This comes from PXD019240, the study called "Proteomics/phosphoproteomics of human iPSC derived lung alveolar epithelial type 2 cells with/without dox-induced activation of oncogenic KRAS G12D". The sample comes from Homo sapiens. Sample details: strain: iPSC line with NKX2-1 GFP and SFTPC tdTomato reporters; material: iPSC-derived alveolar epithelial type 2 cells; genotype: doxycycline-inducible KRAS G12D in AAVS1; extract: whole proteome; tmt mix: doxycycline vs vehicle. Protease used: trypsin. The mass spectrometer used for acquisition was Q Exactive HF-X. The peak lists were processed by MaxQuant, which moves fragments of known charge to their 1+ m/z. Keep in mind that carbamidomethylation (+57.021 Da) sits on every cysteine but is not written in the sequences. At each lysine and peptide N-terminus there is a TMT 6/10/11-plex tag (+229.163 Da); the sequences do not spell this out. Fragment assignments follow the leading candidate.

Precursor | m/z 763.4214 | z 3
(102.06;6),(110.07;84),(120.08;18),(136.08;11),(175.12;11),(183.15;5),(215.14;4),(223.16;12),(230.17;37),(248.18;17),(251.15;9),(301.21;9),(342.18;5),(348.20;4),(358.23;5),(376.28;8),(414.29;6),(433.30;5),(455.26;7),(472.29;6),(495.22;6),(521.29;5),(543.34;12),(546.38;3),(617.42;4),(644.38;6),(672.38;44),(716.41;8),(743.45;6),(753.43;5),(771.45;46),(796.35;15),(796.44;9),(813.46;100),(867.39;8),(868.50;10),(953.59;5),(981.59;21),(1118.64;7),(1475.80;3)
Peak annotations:
  102.06 imm. E
  110.07 imm. H
  120.08 imm. F
  175.12 y(1)
  223.16 internal IH-CO
  230.17 whole tag
  251.15 internal IH
  301.21 b(1)
  342.18 internal PPF
  348.20 internal PIH
  414.29 b(2)
  455.26 y(4)-NH3
  472.29 y(4)
  495.22 internal HIED
  543.34 b(3)
  644.38 a(4)
  672.38 b(4)
  716.41 y(6)
  743.45 a(5)
  753.43 b(5)-H2O
  771.45 b(5)
  796.44 y(7)-NH3
  813.46 y(7)
  868.50 b(6)
  953.59 a(7)
  981.59 b(7)
  1118.64 b(8)
  1475.80 b(11)
Rank 1: ALEEVPIHIEDPPFPSLR - confident, 99%
Molecular formula: C103[13C]4H167N24[15N]O30; Matched intensity: 85%; Species: Homo sapiens; Stretches of unproven order: I9-D11, P13-F14, P15-L17